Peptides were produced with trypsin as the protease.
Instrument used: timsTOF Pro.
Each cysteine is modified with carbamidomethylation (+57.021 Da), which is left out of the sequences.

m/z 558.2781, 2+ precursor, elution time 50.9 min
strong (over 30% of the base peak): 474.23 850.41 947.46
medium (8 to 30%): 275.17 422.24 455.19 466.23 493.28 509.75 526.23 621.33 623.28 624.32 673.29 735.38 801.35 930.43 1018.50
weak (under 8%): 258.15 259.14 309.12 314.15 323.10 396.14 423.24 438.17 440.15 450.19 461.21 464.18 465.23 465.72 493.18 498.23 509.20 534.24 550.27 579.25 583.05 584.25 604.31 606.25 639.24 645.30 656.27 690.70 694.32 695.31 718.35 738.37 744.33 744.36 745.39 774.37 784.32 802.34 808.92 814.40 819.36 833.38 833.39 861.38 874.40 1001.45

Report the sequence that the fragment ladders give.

A neutral mass of 1114.542 Da follows from the precursor at m/z 558.2781 with charge 2+.

y ladder as read from the C-terminus, with water plus a proton (19.018) as the base:
y2 275.17: +256.15 = a mass that would fit K + Q
y3 422.24: +147.07 = F
y4 493.28: +71.04 = A
y5 621.33: +128.05 = Q
y6 735.38: +114.05 = N
y7 850.41: +115.03 = D
y8 947.46: +97.05 = P
y9 1018.50: +71.04 = A
Subtract the last y ion from the whole peptide (MH+): 97.05 = P

Here is the b series, read from the N-terminus and starting from a proton (1.007):
b? 623.28: +622.27 = a gap, left open
b? 694.32: +71.04 = A
Final b -> MH+ less water: 403.22 = a gap, left open

These singly charged ions give only part of the sequence: PAPDNQAF<256.15>.

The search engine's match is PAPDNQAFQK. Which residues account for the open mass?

Gap 256.15 -> QK (256.154)
The whole peptide comes to 1114.541 Da, against 1114.542 measured.

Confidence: very strong, 99%
Marked peaks: y2-NH3 (258.15), y2 (275.17), int(NQA) (314.15), y3 (422.24), int(PDNQ) (455.19), int(NQAF) (461.21), y8-H2O++ (465.23), y8-NH3++ (465.72), y8++ (474.23), y4 (493.28), y9++ (509.75), int(PDNQA) (526.23), y5-NH3 (604.31), b6-NH3 (606.25), y5 (621.33), b6 (623.28), int(PDNQAF) (673.29), b7 (694.32), y6-NH3 (718.35), y6 (735.38), y7-NH3 (833.38), y7 (850.41), y8-NH3 (930.43), y8 (947.46), y9 (1018.50)